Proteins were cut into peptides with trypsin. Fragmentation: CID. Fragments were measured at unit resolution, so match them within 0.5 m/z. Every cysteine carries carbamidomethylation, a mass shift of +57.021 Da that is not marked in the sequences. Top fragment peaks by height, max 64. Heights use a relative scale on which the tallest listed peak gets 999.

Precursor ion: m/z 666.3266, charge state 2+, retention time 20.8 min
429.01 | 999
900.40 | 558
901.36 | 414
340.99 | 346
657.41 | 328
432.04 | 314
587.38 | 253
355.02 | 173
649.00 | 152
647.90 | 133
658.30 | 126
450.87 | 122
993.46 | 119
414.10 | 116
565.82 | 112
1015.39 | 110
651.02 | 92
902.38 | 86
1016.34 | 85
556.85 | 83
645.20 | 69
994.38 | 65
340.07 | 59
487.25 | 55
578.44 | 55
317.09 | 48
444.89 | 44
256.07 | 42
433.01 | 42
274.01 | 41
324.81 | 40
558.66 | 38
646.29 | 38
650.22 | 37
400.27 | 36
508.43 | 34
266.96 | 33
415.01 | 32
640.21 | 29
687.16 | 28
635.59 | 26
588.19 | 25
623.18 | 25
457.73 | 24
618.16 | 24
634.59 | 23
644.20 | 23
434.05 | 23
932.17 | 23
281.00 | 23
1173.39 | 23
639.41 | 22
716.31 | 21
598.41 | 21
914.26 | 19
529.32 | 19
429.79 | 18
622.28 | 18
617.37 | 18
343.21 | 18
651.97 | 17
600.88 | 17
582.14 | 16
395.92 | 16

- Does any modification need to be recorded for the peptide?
  No.

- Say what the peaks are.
  343.21 is y3, 400.27 is y4, 487.25 is y5, 645.20 is y7, 716.31 is y8, 900.40 is y10, 450.87 is y10^2, 1015.39 is y11, 558.66 is y12^2, 1173.39 is y13, 587.38 is y13^2, 317.09 is b4, 432.04 is b5, 687.16 is b8, 932.17 is b11, 414.10 is b5-H2O, 914.26 is b11-H2O, 657.41 is prec-H2O^2, 433.01 is b5 M+1, 646.29 is y7 M+1, 901.36 is y10 M+1, 1016.34 is y11 M+1

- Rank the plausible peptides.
  SAGTDPSASASGPVK
Confidence: 0.99

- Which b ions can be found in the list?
  b4, b5, b8 and b11.